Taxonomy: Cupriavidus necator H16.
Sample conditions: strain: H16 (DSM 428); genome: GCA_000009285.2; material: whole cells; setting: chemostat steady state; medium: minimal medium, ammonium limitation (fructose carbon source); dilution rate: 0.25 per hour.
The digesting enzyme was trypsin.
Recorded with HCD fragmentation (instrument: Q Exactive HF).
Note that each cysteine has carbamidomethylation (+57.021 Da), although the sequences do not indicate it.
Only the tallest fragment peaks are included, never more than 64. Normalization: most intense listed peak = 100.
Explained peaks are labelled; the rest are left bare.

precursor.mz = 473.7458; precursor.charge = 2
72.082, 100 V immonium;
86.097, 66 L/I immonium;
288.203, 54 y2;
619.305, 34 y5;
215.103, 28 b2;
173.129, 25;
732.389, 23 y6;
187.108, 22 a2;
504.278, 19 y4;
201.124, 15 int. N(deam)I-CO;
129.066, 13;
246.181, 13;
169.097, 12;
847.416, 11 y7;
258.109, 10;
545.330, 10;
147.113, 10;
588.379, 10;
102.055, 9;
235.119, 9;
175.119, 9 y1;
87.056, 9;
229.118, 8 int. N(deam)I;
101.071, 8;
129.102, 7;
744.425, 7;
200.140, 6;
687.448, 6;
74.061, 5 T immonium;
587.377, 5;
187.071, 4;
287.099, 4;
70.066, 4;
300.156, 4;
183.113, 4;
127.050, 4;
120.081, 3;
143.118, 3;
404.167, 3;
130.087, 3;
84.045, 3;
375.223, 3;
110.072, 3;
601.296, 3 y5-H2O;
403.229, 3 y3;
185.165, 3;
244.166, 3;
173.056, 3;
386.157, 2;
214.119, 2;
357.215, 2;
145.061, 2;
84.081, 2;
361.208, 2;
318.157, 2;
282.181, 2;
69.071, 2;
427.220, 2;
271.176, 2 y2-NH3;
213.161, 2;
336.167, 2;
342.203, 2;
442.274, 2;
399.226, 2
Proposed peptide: VN(deam)IDTDIR
ID confidence: high, 99%
Competing matches: none found
Formula: C39H67N11O16; Theoretical neutral mass: 945.4767 Da; Precursor mass error: +0.3 ppm; Bonds covered: 7 of 7